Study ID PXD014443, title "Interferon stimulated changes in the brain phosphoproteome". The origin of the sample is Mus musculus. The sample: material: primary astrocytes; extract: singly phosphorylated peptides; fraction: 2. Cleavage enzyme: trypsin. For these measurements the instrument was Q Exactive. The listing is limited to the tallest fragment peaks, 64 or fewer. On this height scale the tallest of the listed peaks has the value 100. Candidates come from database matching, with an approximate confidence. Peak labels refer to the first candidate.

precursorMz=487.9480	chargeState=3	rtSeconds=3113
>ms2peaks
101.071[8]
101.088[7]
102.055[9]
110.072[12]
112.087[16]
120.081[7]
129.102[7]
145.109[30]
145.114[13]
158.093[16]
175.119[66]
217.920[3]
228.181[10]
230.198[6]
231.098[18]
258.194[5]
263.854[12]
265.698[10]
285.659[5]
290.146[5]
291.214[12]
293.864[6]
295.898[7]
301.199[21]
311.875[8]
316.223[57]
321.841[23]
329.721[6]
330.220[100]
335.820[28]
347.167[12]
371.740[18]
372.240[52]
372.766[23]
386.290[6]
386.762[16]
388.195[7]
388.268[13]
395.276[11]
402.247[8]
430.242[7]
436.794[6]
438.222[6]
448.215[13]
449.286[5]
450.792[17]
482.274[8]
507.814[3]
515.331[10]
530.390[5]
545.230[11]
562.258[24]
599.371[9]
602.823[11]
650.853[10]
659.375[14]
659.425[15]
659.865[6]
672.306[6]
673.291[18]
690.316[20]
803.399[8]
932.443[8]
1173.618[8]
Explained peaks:
b3(2+): 330.22
y1: 175.12
tag ion: 145.11
y5: 562.26
y6: 690.32
y6-NH3: 673.29
b5(2+): 450.79
b4(2+): 386.76
y1-NH3: 158.09
R-NH3 immonium: 112.09
y4: 448.22
y3: 347.17
y9(2+): 602.82
y5-NH3: 545.23
int. K(itraq4)EI: 515.33
b2(2+): 265.70
E immonium: 102.06
precursor-NH3(3+): 482.27
y7: 803.40
y8: 932.44
Q immonium: 101.07
int. K(itraq4)E: 402.25
a1: 230.20
y6-H2O: 672.31
y2: 290.15
b1: 258.19
b2: 530.39
b6(2+): 507.81
Candidate peptides: {"(itraq4)-IK(itraq4)EIQNTGDR": "99%"}
Modifications: an iTRAQ 4-plex tag on the N-terminus and an iTRAQ 4-plex tag on K2
Formula: C56[13C]6H108N18[15N]2O20
Mass error: +2.1 ppm
Explained intensity: 49%
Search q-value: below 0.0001